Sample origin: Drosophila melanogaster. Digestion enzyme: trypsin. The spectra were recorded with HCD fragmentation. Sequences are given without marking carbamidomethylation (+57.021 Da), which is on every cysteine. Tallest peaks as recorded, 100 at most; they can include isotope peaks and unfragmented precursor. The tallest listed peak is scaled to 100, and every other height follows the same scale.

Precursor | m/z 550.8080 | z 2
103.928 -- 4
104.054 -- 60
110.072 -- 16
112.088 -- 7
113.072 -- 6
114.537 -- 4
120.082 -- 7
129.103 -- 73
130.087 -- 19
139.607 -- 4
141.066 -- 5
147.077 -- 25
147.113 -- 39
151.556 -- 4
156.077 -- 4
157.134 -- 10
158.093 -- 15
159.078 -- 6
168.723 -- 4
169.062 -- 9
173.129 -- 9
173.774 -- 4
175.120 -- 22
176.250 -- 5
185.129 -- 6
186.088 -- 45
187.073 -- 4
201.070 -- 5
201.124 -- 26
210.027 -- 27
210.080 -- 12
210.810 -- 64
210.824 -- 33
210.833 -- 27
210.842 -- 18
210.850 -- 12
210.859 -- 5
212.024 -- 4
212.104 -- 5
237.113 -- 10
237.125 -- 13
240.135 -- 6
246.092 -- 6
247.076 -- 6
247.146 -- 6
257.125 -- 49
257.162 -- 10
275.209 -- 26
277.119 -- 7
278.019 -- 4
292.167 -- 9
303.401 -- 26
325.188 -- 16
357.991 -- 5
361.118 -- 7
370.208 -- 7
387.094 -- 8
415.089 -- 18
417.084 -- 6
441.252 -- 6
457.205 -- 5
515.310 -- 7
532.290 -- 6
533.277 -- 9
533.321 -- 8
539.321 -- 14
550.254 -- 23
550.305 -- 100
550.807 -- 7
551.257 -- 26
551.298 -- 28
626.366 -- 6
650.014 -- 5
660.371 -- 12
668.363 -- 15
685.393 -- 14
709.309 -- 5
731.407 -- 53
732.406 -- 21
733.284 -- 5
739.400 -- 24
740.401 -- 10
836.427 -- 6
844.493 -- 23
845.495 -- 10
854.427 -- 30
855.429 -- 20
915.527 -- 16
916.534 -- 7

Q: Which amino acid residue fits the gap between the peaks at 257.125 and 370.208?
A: The peaks are 113.083 apart, matching leucine or isoleucine (L/I) with residue mass 113.084.

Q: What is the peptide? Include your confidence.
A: ANAIANAAEKK
Assignment confidence: 0.99

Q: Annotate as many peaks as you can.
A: y1-H2O at 129.10 | y1-NH3 at 130.09 | y1 at 147.11 | a2 at 158.09 | b2-NH3 at 169.06 | b2 at 186.09 | b3 at 257.13 | y2 at 275.21 | b4 at 370.21 | b5 at 441.25 | p++ at 550.81 | y6 at 660.37 | y7 at 731.41 | y7 isotope at 732.41 | y8 at 844.49 | y8 isotope at 845.50 | y9 at 915.53 | y9 isotope at 916.53
Probable co-eluting peptide: GGMDAETYKK, 2+, precursor 550.26. Ions: b3 at 246.09 | b4 at 361.12 | y4 at 539.32 | y5 at 668.36 | y6 at 739.40 | y7 at 854.43